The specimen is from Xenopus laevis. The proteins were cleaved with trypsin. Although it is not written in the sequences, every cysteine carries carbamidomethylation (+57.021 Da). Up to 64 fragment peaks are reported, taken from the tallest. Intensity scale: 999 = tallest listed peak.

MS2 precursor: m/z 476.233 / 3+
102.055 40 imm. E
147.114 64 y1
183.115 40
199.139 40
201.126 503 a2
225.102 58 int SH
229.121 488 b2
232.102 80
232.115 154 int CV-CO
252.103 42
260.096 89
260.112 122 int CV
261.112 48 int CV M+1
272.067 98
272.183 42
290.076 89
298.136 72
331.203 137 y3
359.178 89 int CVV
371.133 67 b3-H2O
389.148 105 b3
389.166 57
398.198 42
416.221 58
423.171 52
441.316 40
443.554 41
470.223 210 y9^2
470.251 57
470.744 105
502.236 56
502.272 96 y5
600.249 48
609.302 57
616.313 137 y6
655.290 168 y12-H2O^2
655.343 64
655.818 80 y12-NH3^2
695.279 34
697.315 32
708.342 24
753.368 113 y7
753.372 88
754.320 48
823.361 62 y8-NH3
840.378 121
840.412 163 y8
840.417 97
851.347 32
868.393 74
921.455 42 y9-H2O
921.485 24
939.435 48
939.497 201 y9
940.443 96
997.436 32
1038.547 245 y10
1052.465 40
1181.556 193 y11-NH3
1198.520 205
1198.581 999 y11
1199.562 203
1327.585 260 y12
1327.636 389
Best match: VECVVSHNGNPSK - confident
Chemical formula: C58H95N19O21S; Theoretical neutral mass: 1425.6671 Da; Intensity explained: 63%; Bond coverage: 10 of 12; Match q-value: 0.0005; Order not fixed by the main ion series: G9-N10, P11-S12